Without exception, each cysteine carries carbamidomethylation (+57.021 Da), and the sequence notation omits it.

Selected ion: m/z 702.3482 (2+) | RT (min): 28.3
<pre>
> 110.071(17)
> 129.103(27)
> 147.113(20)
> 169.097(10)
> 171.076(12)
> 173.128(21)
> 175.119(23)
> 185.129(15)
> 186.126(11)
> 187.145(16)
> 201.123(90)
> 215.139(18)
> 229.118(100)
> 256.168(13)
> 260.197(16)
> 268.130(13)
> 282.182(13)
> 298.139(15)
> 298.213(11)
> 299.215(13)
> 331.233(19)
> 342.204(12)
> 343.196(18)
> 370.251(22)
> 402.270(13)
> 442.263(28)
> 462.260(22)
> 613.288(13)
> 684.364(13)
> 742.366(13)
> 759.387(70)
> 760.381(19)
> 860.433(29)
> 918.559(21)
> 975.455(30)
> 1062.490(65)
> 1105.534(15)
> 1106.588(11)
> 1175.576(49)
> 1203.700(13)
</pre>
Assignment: VELSDTPAESLDK
Estimated confidence: very high
Molecular formula: C59H98N14O25 | Theoretical neutral mass: 1402.6828 Da | Share of listed intensity explained: 57% | Measured neutral mass: 1402.682 Da
Interpreted peaks:
  147.113 y(1)
  462.260 y(4)
  759.387 y(7)
  860.433 y(8)
  975.455 y(9)
  1062.490 y(10)
  1175.576 y(11)
  229.118 b(2)
  342.204 b(3)
  742.366 b(7)
  129.103 y(1)-H2O
  201.123 a(2)
  169.097 internal PA
  298.139 internal PAE

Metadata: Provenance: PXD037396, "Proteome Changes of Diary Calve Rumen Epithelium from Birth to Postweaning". Organism: Bos taurus. The sample: strain: Holstein; material: rumen epithelium. Protein cleavage by trypsin. Acquired on Q Exactive HF with HCD.